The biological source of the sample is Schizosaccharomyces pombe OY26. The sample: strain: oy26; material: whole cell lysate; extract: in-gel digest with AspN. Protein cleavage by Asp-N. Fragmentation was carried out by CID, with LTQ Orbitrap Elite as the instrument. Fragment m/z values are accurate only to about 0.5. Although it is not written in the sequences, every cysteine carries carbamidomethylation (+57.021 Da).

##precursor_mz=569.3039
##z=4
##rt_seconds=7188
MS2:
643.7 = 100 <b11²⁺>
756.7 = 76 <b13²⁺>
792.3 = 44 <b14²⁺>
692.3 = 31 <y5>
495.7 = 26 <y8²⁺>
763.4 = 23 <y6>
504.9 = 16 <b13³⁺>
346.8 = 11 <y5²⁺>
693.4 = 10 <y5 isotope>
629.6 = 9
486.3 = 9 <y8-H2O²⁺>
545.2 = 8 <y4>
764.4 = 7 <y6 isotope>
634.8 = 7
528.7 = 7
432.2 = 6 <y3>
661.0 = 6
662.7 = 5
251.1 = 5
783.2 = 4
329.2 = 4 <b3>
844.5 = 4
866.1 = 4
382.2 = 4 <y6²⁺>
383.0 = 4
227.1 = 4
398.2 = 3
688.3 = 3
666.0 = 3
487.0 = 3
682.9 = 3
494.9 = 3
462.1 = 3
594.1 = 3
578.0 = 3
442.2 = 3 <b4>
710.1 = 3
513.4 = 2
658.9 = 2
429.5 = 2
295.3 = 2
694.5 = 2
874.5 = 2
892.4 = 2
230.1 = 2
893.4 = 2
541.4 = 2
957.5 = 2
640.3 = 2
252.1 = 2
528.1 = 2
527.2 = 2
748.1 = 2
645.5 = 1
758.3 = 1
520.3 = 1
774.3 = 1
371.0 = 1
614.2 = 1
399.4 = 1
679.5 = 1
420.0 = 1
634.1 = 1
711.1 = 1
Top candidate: DNVIKAIREVFPEAFIHFE - 99%
Elemental formula: C107H160N26O29
Mass error: +0.9 ppm
Cleavages seen: 7 of 18
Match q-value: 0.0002
Source protein: NAD-dependent malic enzyme (mae2, P40375)
Position in protein: 230-248
Taxon: Schizosaccharomyces pombe
Residues the ladder does not order: D1-V3, K5-F11, P12-E13, H17-E19